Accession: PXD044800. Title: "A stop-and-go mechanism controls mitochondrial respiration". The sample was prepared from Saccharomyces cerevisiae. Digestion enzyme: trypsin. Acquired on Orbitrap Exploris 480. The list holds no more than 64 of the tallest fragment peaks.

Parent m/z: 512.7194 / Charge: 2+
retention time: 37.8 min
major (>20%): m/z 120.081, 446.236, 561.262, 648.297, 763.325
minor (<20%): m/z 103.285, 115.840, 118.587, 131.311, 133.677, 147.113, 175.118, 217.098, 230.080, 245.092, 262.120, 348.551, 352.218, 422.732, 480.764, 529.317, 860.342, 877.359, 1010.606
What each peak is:
120.081  F immonium
175.118  y1
230.080  int(ND)
245.092  b2-17
262.120  b2
446.236  y4
561.262  y5
648.297  y6
763.325  y7
860.342  y8-17
877.359  y8
First choice: FNDSN(deam)GVDR
Confidence: 0.99
Modified residues: deamidation on N5 | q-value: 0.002 | Taxon: Saccharomyces cerevisiae | Precursor neutral mass: 1023.424 Da